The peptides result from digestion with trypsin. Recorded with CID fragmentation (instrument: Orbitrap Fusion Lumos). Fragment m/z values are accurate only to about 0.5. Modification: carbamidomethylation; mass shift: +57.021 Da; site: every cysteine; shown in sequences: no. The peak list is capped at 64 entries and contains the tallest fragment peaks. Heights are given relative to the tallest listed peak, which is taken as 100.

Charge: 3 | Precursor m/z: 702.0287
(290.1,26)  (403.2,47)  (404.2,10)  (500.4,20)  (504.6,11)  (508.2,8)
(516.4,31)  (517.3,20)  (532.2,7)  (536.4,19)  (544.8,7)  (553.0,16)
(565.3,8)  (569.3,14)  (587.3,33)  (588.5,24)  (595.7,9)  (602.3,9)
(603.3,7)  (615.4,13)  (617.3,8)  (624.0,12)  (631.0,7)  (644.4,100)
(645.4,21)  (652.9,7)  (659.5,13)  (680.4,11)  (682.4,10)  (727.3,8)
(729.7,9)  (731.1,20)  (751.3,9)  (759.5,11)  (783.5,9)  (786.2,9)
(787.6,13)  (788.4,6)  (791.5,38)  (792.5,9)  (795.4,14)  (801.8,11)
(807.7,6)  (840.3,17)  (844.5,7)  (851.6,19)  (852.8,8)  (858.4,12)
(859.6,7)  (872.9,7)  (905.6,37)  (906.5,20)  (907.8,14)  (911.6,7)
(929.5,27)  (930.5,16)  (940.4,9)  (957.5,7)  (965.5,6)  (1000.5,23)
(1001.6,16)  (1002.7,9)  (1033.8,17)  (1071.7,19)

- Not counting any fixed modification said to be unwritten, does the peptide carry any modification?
  No, nothing to report.

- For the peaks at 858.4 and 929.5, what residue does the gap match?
  The spacing of 71.1 matches alanine (A), whose residue mass is 71.0.

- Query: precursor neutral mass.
  Subtract 1.00728 from the m/z and multiply the result by 3: 2103.064 Da.

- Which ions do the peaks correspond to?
  y2 (290.1), y3 (403.2), y3 M+1 (404.2), y4 (516.4), b11^2 (536.4), y10^2 (553.0), b5-H2O (569.3), y5 or b5 (587.3), y12^2 (624.0), y6 (644.4), y6 M+1 (645.4), y13^2 (659.5), b6-H2O (682.4), b14^2 (731.1), b15^2 or y15^2 (759.5), b7 (787.6), b7 M+1 (788.4), y7 (791.5), y7 M+1 (792.5), b17^2 (851.6), b8 (858.4), b8 M+1 (859.6), y8 (905.6), y8 M+1 (906.5), b9-H2O (911.6), b9 (929.5), b9 M+1 (930.5), b19^2 (965.5), b10 (1000.5), b10 M+1 (1001.6), b11 (1071.7)

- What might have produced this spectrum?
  {"SLQEELSAAAAQNFGAILDR": "secure, 99%"}

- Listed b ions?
  b7, b8, b9, b10, b11, b14, b17 and b19.